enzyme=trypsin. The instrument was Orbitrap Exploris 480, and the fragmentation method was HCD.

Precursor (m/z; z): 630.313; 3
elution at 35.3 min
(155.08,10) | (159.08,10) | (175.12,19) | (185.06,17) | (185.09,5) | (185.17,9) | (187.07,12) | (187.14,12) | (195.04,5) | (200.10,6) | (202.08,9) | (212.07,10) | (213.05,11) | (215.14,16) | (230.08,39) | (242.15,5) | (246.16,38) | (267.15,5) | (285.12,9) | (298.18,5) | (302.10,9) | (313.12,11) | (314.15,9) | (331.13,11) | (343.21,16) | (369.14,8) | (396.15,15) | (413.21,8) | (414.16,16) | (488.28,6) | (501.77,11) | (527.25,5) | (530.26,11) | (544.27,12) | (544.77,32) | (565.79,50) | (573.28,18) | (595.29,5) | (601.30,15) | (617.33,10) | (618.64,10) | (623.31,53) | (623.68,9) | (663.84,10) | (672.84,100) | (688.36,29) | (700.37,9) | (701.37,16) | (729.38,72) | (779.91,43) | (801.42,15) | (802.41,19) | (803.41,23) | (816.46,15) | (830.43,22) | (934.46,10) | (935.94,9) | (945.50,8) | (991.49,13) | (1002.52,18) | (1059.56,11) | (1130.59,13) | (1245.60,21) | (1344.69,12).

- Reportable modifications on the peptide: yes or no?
  No.

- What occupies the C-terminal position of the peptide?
  Arginine, symbol R.

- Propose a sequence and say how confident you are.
  DNTTIVDGAGEKAEIEAR
ID confidence: high, 99%

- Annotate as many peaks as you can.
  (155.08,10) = ? | (159.08,10) = int(GE-CO) | (175.12,19) = y1 | (185.06,17) = ? | (185.09,5) = ? | (185.17,9) = ? | (187.07,12) = int(GE) | (187.14,12) = int(TI-CO) | (195.04,5) = ? | (200.10,6) = ? | (202.08,9) = a2 | (212.07,10) = b2-H2O | (213.05,11) = b2-NH3 | (215.14,16) = int(TI) | (230.08,39) = b2 | (242.15,5) = ? | (246.16,38) = y2 | (267.15,5) = ? | (285.12,9) = ? | (298.18,5) = ? | (302.10,9) = ? | (313.12,11) = b3-H2O | (314.15,9) = ? | (331.13,11) = b3 | (343.21,16) = ? | (369.14,8) = ? | (396.15,15) = ? | (413.21,8) = ? | (414.16,16) = b4-H2O | (488.28,6) = y4 | (501.77,11) = y9^2+ | (527.25,5) = b5-H2O | (530.26,11) = ? | (544.27,12) = ? | (544.77,32) = ? | (565.79,50) = y11^2+ | (573.28,18) = ? | (595.29,5) = ? | (601.30,15) = b12^2+ | (617.33,10) = y5 | (618.64,10) = ? | (623.31,53) = y12^2+ | (623.68,9) = ? | (663.84,10) = y13-H2O^2+ | (672.84,100) = y13^2+ | (688.36,29) = y6 | (700.37,9) = ? | (701.37,16) = ? | (729.38,72) = y14^2+ | (779.91,43) = y15^2+ | (801.42,15) = ? | (802.41,19) = ? | (803.41,23) = ? | (816.46,15) = y7 | (830.43,22) = y16^2+ | (934.46,10) = ? | (935.94,9) = ? | (945.50,8) = y8 | (991.49,13) = ? | (1002.52,18) = y9 | (1059.56,11) = ? | (1130.59,13) = y11 | (1245.60,21) = y12 | (1344.69,12) = y13.

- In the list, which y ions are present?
  y1, y2, y4, y5, y6, y7, y8, y9, y11, y12, y13, y14, y15 and y16.